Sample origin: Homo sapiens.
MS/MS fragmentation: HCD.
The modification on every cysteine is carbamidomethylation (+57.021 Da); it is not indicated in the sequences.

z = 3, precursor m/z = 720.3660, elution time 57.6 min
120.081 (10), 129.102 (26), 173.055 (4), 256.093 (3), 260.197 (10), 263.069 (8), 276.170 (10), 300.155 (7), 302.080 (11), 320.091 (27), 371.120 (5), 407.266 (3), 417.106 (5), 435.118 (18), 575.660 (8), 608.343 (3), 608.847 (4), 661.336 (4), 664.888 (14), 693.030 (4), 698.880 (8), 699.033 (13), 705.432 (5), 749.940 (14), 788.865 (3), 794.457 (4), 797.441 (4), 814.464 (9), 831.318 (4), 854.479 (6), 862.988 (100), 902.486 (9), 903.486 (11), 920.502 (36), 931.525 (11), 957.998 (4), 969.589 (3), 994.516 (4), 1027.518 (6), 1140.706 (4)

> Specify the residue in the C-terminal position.
L/I, that is, leucine or isoleucine.

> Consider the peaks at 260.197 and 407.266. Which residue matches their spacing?
A gap of 147.069 fits phenylalanine (F), residue mass 147.068.

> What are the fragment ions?
120.081 (immonium F) | 173.055 (b2+) | 256.093 (b3-CH4SO+) | 260.197 (y2+) | 263.069 (internal-M[+15.9949]D) | 276.170 (internal-FK) | 300.155 (internal-EGL) | 302.080 (b3-H2O+) | 320.091 (b3+) | 371.120 (b4-CH4SO+) | 407.266 (y3+) | 417.106 (b4-H2O+) | 435.118 (b4+) | 608.343 (y11++) | 608.847 (y11++ isotope) | 664.888 (y12++) | 699.033 (precursor-CH4SO+++) | 705.432 (y7+) | 749.940 (y14++) | 814.464 (y15++) | 831.318 (b8+) | 854.479 (y16-NH3++) | 862.988 (y16++) | 920.502 (y17++) | 931.525 (y9+)

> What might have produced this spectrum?
#1 DGM[+15.9949]DPEGLLRQPEAGGIFKI, firm

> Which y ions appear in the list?
y2, y3, y7, y9, y11, y12, y14, y15, y16 and y17.